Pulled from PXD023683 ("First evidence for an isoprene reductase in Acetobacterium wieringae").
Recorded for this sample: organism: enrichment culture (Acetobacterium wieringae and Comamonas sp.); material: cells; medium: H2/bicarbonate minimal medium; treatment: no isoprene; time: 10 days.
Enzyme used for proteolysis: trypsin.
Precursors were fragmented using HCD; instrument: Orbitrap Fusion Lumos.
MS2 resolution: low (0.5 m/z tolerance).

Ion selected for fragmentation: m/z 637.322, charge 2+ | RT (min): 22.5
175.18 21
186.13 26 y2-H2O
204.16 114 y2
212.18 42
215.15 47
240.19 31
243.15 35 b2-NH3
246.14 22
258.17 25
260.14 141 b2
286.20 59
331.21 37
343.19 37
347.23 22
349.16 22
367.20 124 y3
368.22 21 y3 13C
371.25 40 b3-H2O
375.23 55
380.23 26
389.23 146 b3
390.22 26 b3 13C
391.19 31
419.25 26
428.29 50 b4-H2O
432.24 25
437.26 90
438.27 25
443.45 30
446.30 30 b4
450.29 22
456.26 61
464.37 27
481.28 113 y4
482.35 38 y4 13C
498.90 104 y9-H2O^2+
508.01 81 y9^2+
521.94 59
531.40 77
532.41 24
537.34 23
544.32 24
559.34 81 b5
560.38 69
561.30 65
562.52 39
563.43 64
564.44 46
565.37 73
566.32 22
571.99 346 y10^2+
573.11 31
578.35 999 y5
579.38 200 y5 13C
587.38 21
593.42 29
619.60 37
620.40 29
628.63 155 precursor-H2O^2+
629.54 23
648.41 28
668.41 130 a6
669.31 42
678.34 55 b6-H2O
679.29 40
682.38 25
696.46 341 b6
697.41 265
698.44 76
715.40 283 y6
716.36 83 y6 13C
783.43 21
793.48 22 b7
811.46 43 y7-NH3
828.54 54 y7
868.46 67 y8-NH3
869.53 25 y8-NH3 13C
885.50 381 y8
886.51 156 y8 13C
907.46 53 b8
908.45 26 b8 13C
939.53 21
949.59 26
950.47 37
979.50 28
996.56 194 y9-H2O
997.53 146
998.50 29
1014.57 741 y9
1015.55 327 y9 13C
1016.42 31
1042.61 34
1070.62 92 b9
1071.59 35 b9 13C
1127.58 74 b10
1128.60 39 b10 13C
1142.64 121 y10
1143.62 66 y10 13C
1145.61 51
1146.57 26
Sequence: MKEGIHPNYGK
ID confidence: 99%
Mods: none | Chemical formula: C56H88N16O16S | Calculated mass: 1272.6285 Da | Explained intensity: 72% | Bonds covered: 10 of 10 | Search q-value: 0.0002 | Precursor neutral mass: 1272.629 Da | Residues whose order the peaks leave open: none